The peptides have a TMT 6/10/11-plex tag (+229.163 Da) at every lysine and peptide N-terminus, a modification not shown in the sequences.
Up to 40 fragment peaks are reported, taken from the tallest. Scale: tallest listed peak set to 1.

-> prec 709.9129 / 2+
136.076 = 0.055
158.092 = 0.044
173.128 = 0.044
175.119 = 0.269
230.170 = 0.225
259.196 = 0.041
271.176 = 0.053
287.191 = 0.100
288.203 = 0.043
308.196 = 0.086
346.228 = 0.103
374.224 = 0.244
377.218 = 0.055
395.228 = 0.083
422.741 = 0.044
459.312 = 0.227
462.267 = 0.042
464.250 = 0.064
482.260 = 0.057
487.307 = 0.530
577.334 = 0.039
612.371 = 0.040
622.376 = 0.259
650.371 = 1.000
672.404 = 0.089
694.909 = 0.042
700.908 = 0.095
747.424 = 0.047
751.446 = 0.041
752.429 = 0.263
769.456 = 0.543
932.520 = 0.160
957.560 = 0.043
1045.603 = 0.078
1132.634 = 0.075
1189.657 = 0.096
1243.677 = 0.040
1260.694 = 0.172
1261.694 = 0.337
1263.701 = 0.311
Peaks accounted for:
- y1 +R, 175.12
- y2 +I, 288.20
- y4 +SS, 462.27
- y6 +PL, 672.40
- y7 +P, 769.46
- y8 +Y, 932.52
- y9 +L, 1045.60
- y10 +S, 1132.63
- b1 +G, 287.19
- b2 +S, 374.22
- b3 +L, 487.31
- b4 +Y, 650.37
- b5 +P, 747.42
- b7 +PL, 957.56
- y1-NH3, 158.09
- y2-NH3, 271.18
- y7-H2O, 751.45
- y7-NH3, 752.43
- a1, 259.20
- a2, 346.23
- a3, 459.31
- a4, 622.38
- parent-H2O²⁺, 700.91
- PPL internal, 308.20
- PPLS internal, 395.23
- PPLSS internal, 482.26
- Imm-Y, 136.08
- cleaved tag, 230.17
Interpretation: GSLYPPLSSIR
Assignment confidence: almost certain
Could also be: nothing close
Modified residues: only the fixed ones
Chemical formula: C62[13C]4H108N15[15N]O18
Calculated monoisotopic mass: 1417.8132 Da
Organism: Drosophila melanogaster
Order not fixed by the main ion series: P6-L7

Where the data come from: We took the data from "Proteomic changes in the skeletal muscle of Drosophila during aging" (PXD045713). Material from Drosophila melanogaster was analysed. Recorded for this sample: run type: fraction series; strain: w1118; material: thorax (skeletal muscle), male; mixed conditions: age 1 week and 8 weeks; fraction: 2. Proteins were digested with trypsin. Recorded with HCD fragmentation (instrument: Orbitrap Fusion).